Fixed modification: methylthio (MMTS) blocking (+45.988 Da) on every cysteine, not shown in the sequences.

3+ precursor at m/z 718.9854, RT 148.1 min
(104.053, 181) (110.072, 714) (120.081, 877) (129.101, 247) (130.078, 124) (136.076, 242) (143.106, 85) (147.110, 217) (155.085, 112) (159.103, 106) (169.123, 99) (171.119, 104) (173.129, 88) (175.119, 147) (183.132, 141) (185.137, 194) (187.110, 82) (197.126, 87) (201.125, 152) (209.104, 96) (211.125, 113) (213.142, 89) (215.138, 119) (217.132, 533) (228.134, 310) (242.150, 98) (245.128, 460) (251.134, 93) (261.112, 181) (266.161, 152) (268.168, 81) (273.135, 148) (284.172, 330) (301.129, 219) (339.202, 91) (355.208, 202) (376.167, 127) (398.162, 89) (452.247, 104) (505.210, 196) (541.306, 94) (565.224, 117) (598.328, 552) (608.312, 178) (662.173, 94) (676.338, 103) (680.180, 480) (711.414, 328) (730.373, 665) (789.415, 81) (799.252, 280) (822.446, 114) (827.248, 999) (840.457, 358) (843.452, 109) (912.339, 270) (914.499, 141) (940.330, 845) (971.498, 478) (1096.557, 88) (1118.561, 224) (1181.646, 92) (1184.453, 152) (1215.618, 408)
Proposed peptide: HYDCDFLPFMEIGSVAHK (99%)
Elemental formula: C97H139N23O27S3
Calculated mass: 2153.9373 Da
Error: -1.4 ppm
Bond coverage: 13 of 17
Protein: Protein wntless homolog (WLS, Q5ZLR1)
Order not shown by the fragments: H1-Y2, D3-D5, S14-V15
Peak labels:
(104.053, 181)(M immonium) (110.072, 714)(H immonium) (120.081, 877)(F immonium) (129.101, 247)(y(1)-H2O) (130.078, 124)(?) (136.076, 242)(Y immonium) (143.106, 85)(?) (147.110, 217)(y(1)) (155.085, 112)(?) (159.103, 106)(?) (169.123, 99)(?) (171.119, 104)(?) (173.129, 88)(?) (175.119, 147)(?) (183.132, 141)(?) (185.137, 194)(?) (187.110, 82)(?) (197.126, 87)(?) (201.125, 152)(?) (209.104, 96)(int AH) (211.125, 113)(?) (213.142, 89)(?) (215.138, 119)(?) (217.132, 533)(int PF-CO) (228.134, 310)(?) (242.150, 98)(?) (245.128, 460)(int PF) (251.134, 93)(?) (261.112, 181)(?) (266.161, 152)(y(2)-H2O) (268.168, 81)(?) (273.135, 148)(a(2)) (284.172, 330)(y(2)) (301.129, 219)(b(2)) (339.202, 91)(?) (355.208, 202)(y(3)) (376.167, 127)(int PFM) (398.162, 89)(?) (452.247, 104)(?) (505.210, 196)(int PFME) (541.306, 94)(y(5)) (565.224, 117)(?) (598.328, 552)(y(6)) (608.312, 178)(y(11) 2+) (662.173, 94)(b(5)-H2O) (676.338, 103)(?) (680.180, 480)(b(5)) (711.414, 328)(y(7)) (730.373, 665)(?) (789.415, 81)(?) (799.252, 280)(a(6)) (822.446, 114)(y(8)-H2O) (827.248, 999)(b(6)) (840.457, 358)(y(8)) (843.452, 109)(?) (912.339, 270)(a(7)) (914.499, 141)(?) (940.330, 845)(b(7)) (971.498, 478)(y(9)) (1096.557, 88)(?) (1118.561, 224)(y(10)) (1181.646, 92)(?) (1184.453, 152)(b(9)) (1215.618, 408)(y(11))

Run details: This sample is of Gallus gallus origin. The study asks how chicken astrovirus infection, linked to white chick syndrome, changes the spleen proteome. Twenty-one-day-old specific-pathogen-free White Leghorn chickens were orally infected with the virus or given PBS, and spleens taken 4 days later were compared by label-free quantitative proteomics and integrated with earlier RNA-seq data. Experimental condition: strain: specific-pathogen-free White Leghorn; material: spleen; time: 4 days post-infection. Protein cleavage by trypsin. The mass spectrometer used for acquisition was Q Exactive.